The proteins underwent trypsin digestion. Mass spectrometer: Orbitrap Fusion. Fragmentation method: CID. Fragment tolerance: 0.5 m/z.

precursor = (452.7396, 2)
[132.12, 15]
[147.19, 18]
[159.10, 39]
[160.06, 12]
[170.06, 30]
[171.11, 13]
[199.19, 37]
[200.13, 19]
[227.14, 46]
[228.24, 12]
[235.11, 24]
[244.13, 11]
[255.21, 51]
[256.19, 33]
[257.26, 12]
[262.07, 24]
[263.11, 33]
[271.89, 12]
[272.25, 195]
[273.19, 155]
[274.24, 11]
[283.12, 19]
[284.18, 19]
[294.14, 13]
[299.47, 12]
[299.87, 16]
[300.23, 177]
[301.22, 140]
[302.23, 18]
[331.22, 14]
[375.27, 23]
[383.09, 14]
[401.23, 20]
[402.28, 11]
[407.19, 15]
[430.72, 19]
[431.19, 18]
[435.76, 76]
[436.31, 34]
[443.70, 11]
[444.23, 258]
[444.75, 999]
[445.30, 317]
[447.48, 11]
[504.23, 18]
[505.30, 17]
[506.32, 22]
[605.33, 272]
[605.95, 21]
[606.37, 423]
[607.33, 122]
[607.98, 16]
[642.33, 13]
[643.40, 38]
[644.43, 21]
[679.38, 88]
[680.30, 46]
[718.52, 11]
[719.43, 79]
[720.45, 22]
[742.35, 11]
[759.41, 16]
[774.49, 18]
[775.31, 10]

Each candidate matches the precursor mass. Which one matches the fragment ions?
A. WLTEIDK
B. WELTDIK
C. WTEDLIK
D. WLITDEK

(A)
Matching b and y ions: 9 for A, 3 for B, 2 for C and 4 for D.

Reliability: 99%
Peak assignments: 262.07 (y2), 375.27 (y3), 605.33 (y5), 300.23 (b2), 401.23 (b3), 643.40 (b5), 272.25 (a2)